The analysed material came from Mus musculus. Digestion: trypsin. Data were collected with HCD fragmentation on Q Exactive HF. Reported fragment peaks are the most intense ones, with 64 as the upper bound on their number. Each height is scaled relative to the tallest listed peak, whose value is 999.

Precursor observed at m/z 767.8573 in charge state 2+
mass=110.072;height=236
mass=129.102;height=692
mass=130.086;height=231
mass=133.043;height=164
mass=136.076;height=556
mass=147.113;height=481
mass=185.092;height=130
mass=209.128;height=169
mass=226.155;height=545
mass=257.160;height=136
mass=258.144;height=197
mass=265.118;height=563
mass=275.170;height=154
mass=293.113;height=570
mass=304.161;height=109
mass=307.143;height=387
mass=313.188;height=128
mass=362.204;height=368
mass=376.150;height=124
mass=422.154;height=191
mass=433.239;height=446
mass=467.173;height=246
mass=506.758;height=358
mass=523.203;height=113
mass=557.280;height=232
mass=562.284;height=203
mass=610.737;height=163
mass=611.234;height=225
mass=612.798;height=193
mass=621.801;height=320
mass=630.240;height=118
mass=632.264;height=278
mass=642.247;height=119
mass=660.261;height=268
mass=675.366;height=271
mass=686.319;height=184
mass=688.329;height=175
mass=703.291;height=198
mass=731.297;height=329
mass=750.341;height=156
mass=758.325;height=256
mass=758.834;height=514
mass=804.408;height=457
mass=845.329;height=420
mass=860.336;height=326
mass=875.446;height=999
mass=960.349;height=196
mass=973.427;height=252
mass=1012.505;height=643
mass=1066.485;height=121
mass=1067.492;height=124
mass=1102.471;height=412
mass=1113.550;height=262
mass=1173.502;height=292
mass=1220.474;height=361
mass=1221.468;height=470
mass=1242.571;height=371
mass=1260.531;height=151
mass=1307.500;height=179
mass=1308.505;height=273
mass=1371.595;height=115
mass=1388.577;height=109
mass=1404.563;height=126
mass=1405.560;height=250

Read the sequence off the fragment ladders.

The neutral mass is 1533.700 Da for the 2+ precursor at m/z 767.8573.

With water plus a proton (19.018) as the starting point, the y ladder from the C-terminus reads:
y1 147.113: +128.095 = K
y2 275.170: +128.057 = Q
y3 362.204: +87.034 = S
y4 433.239: +71.035 = A
y5 562.284: +129.045 = E
y6 675.366: +113.082 = L/I
y7 804.408: +129.042 = E
y8 875.446: +71.038 = A
y9 1012.505: +137.059 = H
y10 1113.550: +101.045 = T
From: last y ion; to: whole peptide (MH+); difference: 421.16 = a gap, left open

Reading from the N-terminal end, the b series starts at a proton (1.007):
b2 293.113: +292.106 = a gap (could be E + Y, in either order)
b3 422.154: +129.041 = E
b4 523.203: +101.049 = T
b5 660.261: +137.058 = H
b6 731.297: +71.036 = A
b7 860.336: +129.039 = E
b8 973.427: +113.091 = L/I
b9 1102.471: +129.044 = E
b10 1173.502: +71.031 = A
b11 1260.531: +87.029 = S
Final b -> MH+ less water: 256.17 = a gap (could be K + Q, in either order)

Result: [gap 292.106]ETHAELEASQK, incomplete where a mass is shown. L stands for leucine or isoleucine, which have the same mass.

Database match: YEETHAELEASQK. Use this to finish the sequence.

Gap 292.106 -> YE (292.106)
Calculated mass 1533.695 Da; observed 1533.700 Da.

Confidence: 99%
Annotation:
147.11: y_1 +K
275.17: y_2 +Q
362.20: y_3 +S
433.24: y_4 +A
562.28: y_5 +E
675.37: y_6 +L
804.41: y_7 +E
875.45: y_8 +A
1012.51: y_9 +H
506.76: y_9^2
1113.55: y_10 +T
557.28: y_10^2
621.80: y_11^2 +E
686.32: y_12^2 +E
293.11: b_2 +YE
422.15: b_3 +E
523.20: b_4 +T
660.26: b_5 +H
731.30: b_6 +A
860.34: b_7 +E
973.43: b_8 +L
1102.47: b_9 +E
1173.50: b_10 +A
1260.53: b_11 +S
129.10: y_1-H2O
130.09: y_1-NH3
257.16: y_2-H2O
258.14: y_2-NH3
612.80: y_11-H2O^2
642.25: b_5-H2O
265.12: a_2
632.26: a_5
110.07: Imm-H
136.08: Imm-Y
Looks chimeric with: KPSPYDGGTYC(+57.02)C(+57.02)K/2 at m/z 766.83, with b_2 226.16, y_2 307.14, b_3 313.19, y_3 467.17, y_4 630.24, b_6 688.33, y_7 845.33, y_8 960.35, b_10 1066.49, y_10 1220.47, y_11 1307.50